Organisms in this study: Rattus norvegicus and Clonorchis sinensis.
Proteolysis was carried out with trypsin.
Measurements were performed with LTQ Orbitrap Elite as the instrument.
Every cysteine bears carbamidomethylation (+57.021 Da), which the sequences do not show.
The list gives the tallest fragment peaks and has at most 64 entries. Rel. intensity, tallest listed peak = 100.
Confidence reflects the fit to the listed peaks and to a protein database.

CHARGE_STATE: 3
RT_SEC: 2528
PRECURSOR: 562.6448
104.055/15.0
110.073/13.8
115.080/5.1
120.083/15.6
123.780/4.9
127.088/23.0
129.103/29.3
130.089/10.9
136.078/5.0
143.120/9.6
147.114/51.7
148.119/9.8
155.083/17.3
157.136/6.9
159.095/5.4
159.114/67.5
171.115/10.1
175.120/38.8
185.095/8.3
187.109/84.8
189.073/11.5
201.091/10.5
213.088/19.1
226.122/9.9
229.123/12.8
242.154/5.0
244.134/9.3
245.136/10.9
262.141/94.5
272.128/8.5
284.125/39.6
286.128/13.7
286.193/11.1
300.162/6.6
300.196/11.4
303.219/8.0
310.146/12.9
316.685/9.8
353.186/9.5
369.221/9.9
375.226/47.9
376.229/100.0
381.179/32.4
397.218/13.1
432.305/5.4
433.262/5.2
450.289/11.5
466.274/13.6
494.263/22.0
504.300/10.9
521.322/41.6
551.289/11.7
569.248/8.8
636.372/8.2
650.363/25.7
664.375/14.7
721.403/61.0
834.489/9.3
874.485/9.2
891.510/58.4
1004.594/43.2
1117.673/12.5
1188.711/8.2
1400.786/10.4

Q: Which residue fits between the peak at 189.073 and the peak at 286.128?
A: The interval measures 97.055 and matches proline (P), residue mass 97.053.

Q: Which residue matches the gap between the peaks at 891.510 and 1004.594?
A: A difference of 113.084 is observed; it matches leucine or isoleucine (L/I), residue mass 113.084.

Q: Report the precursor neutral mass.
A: Evaluating 3 × (m/z − 1.00728) gives 1684.913 Da.

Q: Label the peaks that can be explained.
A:
175.120 y1
303.219 y2
450.289 y3
521.322 y4
650.363 y5
721.403 y6
834.489 y7
891.510 y8
1004.594 y9
1117.673 y10
1188.711 y11
1400.786 y13
189.073 b2
286.128 b3
569.248 b6
286.193 y2-NH3
433.262 y3-NH3
504.300 y4-NH3
316.685 y5-H2O^2+
874.485 y8-NH3
272.128 internal AEA
284.125 internal PDA
381.179 internal PPDA
494.263 internal PPDAI
104.055 immonium M
120.083 immonium F

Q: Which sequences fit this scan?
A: MGPPDAILGIAEAFKR, 0.99

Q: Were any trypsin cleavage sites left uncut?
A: 1, namely after K15.

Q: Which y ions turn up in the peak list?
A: y1, y2, y3, y4, y5, y6, y7, y8, y9, y10, y11 and y13.

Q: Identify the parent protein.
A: Aspartate aminotransferase (CSKR_106439, A0A8T1N3N0, Clonorchis sinensis), residues 24 to 39 (shared; other genes: 1).

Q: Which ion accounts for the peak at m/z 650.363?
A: The peak at m/z 650.363 is assigned to y5, which represents the last 5 residues (EAFKR), charge 1+.